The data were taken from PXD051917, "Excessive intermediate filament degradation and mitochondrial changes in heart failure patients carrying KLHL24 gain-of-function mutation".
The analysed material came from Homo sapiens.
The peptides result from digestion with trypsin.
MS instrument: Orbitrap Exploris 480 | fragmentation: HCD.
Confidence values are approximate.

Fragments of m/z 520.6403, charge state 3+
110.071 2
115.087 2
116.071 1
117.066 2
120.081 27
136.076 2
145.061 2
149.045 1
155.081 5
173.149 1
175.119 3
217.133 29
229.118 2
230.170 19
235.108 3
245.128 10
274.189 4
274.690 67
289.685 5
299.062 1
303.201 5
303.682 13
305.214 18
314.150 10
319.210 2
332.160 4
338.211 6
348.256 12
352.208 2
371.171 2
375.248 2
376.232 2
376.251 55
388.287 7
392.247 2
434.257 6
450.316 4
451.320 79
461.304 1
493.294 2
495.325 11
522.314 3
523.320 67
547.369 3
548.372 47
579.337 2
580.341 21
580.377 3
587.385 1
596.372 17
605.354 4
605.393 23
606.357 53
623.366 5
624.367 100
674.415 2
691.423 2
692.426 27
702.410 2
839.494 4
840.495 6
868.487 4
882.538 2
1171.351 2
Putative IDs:
1) (+304.21)-AFTPFSGPK(+304.21) (0.99)
Modifications: a TMTpro tag on the N-terminus and a TMTpro tag on K9
Theoretical neutral mass: 1558.9005 Da
Mass error: -0.9 ppm
Share of listed intensity explained: 83%
Bond coverage: 8 of 8
From protein: Xaa-Pro dipeptidase (PEPD, P12955)
Protein's organism: Homo sapiens
Neutral mass: 1558.899 Da
Annotated peaks:
117.066 internal SG-CO
120.081 F immonium
145.061 internal SG
155.081 internal GP
217.133 internal PF-CO
235.108 internal FS
245.128 internal PF
274.690 y2 2+
303.201 y3 2+
305.214 cleaved tag
314.150 internal PFS-H2O
332.160 internal PFS
348.256 a1
376.251 b1
451.320 y1
495.325 a2
523.320 b2
548.372 y2
587.385 y3-H2O
596.372 a3
605.393 y3
606.357 b3-H2O
624.367 b3
674.415 y4-H2O
692.426 y4
839.494 y5
840.495 a5
868.487 b5